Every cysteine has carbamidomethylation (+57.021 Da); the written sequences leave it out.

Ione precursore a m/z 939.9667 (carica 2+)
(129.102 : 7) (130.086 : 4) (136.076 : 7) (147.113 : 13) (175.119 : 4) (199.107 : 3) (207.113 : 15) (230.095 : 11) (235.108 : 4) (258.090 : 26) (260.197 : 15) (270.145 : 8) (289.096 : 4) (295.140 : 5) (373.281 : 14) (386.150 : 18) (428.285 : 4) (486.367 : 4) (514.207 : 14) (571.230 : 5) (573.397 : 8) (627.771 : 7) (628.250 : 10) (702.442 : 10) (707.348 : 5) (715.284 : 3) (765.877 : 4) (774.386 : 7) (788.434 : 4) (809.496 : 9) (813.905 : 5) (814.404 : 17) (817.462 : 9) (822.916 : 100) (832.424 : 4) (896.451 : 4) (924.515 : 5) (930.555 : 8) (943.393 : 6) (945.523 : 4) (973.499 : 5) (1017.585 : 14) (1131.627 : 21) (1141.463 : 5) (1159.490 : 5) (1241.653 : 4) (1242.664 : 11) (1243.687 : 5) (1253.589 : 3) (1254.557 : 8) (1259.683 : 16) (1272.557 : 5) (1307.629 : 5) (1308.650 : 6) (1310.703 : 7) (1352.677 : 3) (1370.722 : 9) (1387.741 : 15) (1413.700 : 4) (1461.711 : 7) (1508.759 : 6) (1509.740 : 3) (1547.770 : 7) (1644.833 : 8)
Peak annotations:
- 147.113: y(1)
- 260.197: y(2)
- 373.281: y(3)
- 486.367: y(4)
- 573.397: y(5)
- 702.442: y(6)
- 817.462: y(7)
- 930.555: y(8)
- 1017.585: y(9)
- 1131.627: y(10)
- 1259.683: y(11)
- 1387.741: y(12)
- 1547.770: y(13)
- 774.386: y(13)(2+)
- 1644.833: y(14)
- 822.916: y(14)(2+)
- 896.451: y(15)(2+)
- 235.108: b(2)
- 129.102: y(1)-18
- 130.086: y(1)-17
- 1242.664: y(11)-17
- 1370.722: y(12)-17
- 765.877: y(13)-17(2+)
- 813.905: y(14)-18(2+)
- 814.404: y(14)-17(2+)
- 1159.490: b(10)-18
- 207.113: a(2)
- 230.095: internal PC-28
- 258.090: internal PC
- 289.096: internal CQ
- 386.150: internal PCQ
- 514.207: internal PCQQ
- 628.250: internal PCQQN
- 715.284: internal PCQQNS
Call: SFPCQQNSLDESILLK
Match probability: 99%
Modified residues: only the fixed ones | Formula: C81H131N21O28S | Monoisotopic mass: 1877.9193 Da | Precursor error: -0.2 ppm | Intensity explained: 74% | Backbone bonds with an ion: 15 of 15 | Protein: Hexokinase-2 (HK2, P52789) | Residues: 603-618 | Taxon: Homo sapiens | Precursor neutral mass: 1877.919 Da | Residues the ladder does not order: none

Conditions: Material from Homo sapiens was analysed. Sample conditions: run type: fraction series; strain: Hep3B; material: cells; health: hepatocellular carcinoma; method: Q Exactive, data-dependent LC-MS/MS; fraction: fraction 6. Precursor fragmentation: HCD.